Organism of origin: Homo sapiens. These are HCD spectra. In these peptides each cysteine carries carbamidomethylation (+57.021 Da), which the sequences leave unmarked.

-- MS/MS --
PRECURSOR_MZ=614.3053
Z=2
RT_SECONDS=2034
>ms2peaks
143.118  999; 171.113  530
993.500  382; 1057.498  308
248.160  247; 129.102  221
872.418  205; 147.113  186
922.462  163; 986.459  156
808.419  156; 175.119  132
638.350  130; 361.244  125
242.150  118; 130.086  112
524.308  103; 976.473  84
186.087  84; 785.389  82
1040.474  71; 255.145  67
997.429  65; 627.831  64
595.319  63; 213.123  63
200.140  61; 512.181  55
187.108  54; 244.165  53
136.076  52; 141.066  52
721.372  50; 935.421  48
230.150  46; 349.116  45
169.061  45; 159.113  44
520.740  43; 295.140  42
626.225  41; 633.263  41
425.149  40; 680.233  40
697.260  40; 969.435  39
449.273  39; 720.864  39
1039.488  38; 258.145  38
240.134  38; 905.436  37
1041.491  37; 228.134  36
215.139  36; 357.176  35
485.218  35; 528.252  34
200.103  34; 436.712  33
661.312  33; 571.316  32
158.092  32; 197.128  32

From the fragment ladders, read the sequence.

Taking the precursor at m/z 614.3053 with its charge of 2+, we get a neutral mass of 1226.596 Da.

y ions, from the C-terminus, starting at water plus a proton (19.018):
y1 147.113: +128.095 = K
y2 248.160: +101.047 = T
y3 361.244: +113.084 = L/I
y4 524.308: +163.064 = Y
y5 638.350: +114.042 = N
y6 785.389: +147.039 = M(+15.99)
y7 872.418: +87.029 = S
y8 986.459: +114.041 = N
y9 1057.498: +71.039 = A
Spacing between the final y ion and MH+: 170.11 = a gap that fits A + V, or G + L/I (order open)

The b ladder begins at 1.007 (a proton) and is read from the N-terminus:
b2 171.113: +170.106 = a gap that fits A + V, or G + L/I (order open)
b3 242.150: +71.037 = A

Together the steps give <gap 170.106>ANSM(+15.99)NYLTK, with each open stretch written as its mass. Any L could be I.

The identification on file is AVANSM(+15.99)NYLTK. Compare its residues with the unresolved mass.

170.106: AV, 170.106 by calculation
The whole peptide comes to 1226.597 Da, against 1226.596 measured.

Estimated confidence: 99%
Peak identities:
mz,ion
129.102,y1-H2O
130.086,y1-NH3
136.076,imm Y
143.118,a2
147.113,y1
158.092,AN-CO internal
171.113,b2
186.087,AN internal
197.128,LT-H2O internal
215.139,LT internal
230.150,y2-H2O
242.150,b3
248.160,y2
349.116,NSM(+15.99) internal
361.244,y3
425.149,M(+15.99)NY internal
436.712,y7^2+
485.218,y8-NH3^2+
512.181,SM(+15.99)NY internal
520.740,y9-NH3^2+
524.308,y4
638.350,y5
785.389,y6
808.419,y7-CH4SO
872.418,y7
922.462,y8-CH4SO
969.435,y8-NH3
986.459,y8
993.500,y9-CH4SO
1039.488,y9-H2O
1040.474,y9-NH3
1057.498,y9